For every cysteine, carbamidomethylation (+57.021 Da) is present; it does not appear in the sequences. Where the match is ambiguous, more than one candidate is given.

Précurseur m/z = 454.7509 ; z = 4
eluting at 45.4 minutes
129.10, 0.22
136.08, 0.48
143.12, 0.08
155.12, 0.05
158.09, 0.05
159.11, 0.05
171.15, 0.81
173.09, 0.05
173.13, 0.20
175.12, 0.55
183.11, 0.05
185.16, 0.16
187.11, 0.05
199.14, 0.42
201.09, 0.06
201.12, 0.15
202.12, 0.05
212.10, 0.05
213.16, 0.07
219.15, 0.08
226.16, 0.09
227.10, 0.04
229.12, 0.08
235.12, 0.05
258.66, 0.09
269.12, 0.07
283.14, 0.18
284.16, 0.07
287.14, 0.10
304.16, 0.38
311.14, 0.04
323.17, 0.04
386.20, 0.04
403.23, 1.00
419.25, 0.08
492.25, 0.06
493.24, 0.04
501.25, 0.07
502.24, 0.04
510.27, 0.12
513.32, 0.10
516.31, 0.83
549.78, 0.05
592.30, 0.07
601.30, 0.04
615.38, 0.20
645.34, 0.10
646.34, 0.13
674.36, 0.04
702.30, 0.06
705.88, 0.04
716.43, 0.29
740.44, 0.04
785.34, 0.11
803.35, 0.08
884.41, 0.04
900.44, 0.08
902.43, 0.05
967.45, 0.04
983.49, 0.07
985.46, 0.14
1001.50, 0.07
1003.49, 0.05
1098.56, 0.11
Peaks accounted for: 175.12 (y1 +R); 304.16 (y2 +E); 403.23 (y3 +V); 202.12 (y3^2); 516.31 (y4 +L); 258.66 (y4^2); 615.38 (y5 +V); 716.43 (y6 +T); 199.14 (b2 +VV); 900.44 (b8); 1001.50 (b9 +T); 501.25 (b9^2); 601.30 (b11^2 +VT); 158.09 (y1-NH3); 287.14 (y2-NH3); 386.20 (y3-NH3); 983.49 (b9-H2O); 492.25 (b9-H2O^2); 592.30 (b11-H2O^2); 171.15 (a2); 159.11 (internal VS-CO); 173.13 (internal TV-CO); 183.11 (internal TV-H2O); 185.16 (internal VL-CO); 187.11 (internal VS); 201.12 (internal TV); 213.16 (internal VL); 229.12 (internal VE)
Best hit: VVSDKNEQTVTVLVER (confident)
Formula: C77H134N22O28
Monoisotopic mass: 1814.9738 Da
Mass error: +0.4 ppm
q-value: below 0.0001
Organism: Paracoccus denitrificans
Neutral mass: 1814.974 Da

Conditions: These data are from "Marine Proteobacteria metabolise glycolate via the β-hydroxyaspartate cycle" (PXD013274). This sample is of Paracoccus denitrificans PD1222 origin. Recorded for this sample: strain: PD1222; material: cells; time: mid-exponential phase; extract: SDS lysate, tryptic peptides (SP3). Proteins were proteolysed with trypsin. The instrument in this experiment was Q Exactive.